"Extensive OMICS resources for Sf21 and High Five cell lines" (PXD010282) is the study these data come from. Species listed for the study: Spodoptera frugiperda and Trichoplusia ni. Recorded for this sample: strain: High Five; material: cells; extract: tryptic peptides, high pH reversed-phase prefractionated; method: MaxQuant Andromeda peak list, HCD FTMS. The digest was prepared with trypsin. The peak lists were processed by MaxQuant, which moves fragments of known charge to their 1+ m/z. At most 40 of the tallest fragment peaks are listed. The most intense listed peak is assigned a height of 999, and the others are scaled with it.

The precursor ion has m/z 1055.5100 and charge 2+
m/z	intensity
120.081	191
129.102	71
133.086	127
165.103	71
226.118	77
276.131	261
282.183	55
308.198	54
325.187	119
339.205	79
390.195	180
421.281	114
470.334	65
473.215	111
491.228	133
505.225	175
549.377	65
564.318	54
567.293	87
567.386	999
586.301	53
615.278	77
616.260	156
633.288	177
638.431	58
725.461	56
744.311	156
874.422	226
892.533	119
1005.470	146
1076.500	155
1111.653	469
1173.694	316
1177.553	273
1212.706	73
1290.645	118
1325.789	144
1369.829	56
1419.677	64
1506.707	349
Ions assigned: y3 +NEK = 390.20, y4 +N[Deamidated] = 505.23, y5 +Q = 633.29, y7 +LQ = 874.42, y8 +M = 1005.47, y9 +A = 1076.50, y10 +T = 1177.55, y11 +I = 1290.65, y12 +E = 1419.68, y13 +S = 1506.71, b2 +FQ = 276.13, b4 +NT = 491.23, y1-H2O = 129.10, y5-H2O = 615.28, y5-NH3 = 616.26, y6-NH3 = 744.31, b4-H2O = 473.22, b5-H2O = 586.30, imm(F) = 120.08
Suggested sequence: FQNTLSEITAMLQQN[Deamidated]NEK [highly likely, 95%]
Mods: deamidation on N15 | Calculated monoisotopic mass: 2109.0048 Da | Error: +0.3 ppm | Cleavages seen: 12 of 17 | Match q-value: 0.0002 | Source protein: Gamma-taxilin (LOC113499300, A0A7E5W4D6) | Position in protein: 161-178